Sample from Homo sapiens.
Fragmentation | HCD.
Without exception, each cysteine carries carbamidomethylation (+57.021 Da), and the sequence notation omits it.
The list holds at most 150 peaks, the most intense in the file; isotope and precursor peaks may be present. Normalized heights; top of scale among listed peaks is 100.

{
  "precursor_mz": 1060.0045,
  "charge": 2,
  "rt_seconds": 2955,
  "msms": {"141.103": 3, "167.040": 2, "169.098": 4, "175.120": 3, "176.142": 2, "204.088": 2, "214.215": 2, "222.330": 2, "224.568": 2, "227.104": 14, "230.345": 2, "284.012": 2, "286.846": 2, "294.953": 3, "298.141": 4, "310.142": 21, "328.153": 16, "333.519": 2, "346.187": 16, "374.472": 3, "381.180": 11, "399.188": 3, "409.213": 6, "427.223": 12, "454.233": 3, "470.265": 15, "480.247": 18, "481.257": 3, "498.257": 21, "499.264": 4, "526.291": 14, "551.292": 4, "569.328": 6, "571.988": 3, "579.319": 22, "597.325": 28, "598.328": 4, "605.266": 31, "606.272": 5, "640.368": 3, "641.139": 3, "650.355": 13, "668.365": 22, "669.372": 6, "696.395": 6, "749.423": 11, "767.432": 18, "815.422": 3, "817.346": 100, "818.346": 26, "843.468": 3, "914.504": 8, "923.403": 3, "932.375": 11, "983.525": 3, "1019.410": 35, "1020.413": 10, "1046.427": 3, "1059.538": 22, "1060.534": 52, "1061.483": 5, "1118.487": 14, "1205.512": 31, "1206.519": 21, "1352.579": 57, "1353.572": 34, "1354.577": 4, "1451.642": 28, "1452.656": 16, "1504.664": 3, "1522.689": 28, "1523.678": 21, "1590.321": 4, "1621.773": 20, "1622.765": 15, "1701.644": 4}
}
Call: APETVVAVFSVSDPDSGDNGR
Match probability: 99%
PTMs: none
Chemical formula: C89H139N25O35
Calculated monoisotopic mass: 2117.9865 Da
Intensity explained: 83%
Bond coverage: 15 of 20
Protein's organism: Homo sapiens
Observed mass: 2117.994 Da
Residues the ladder does not order: A1-P2, P14-D15, S16-D18, N19-G20
Peak assignments: 141.103 a2 | 169.098 b2 | 175.120 y1 | 227.104 internal-PE | 298.141 b3 | 310.142 internal-PET-18 | 328.153 internal-PET | 346.187 y3 | 381.180 b4-18 | 399.188 b4 | 427.223 internal-PETV | 470.265 a5 | 480.247 b5-18 | 498.257 b5 | 499.264 b5 iso1 | 526.291 internal-PETVV | 569.328 a6 | 579.319 b6-18 | 597.325 b6 | 598.328 b6 iso1 | 605.266 y6 | 606.272 y6 iso1 | 640.368 a7 | 650.355 b7-18 | 668.365 b7 | 669.372 b7 iso1 | 749.423 b8-18 | 767.432 b8 | 817.346 y8 | 818.346 y8 iso1 | 914.504 b9 | 932.375 y9 | 983.525 b10-18 | 1019.410 y10 | 1020.413 y10 iso1 | 1118.487 y11 | 1205.512 y12 | 1206.519 y12 iso1 | 1352.579 y13 | 1353.572 y13 iso1 | 1354.577 y13 iso2 | 1451.642 y14 | 1452.656 y14 iso1 | 1504.664 y15-18 | 1522.689 y15 | 1621.773 y16 | 1622.765 y16 iso1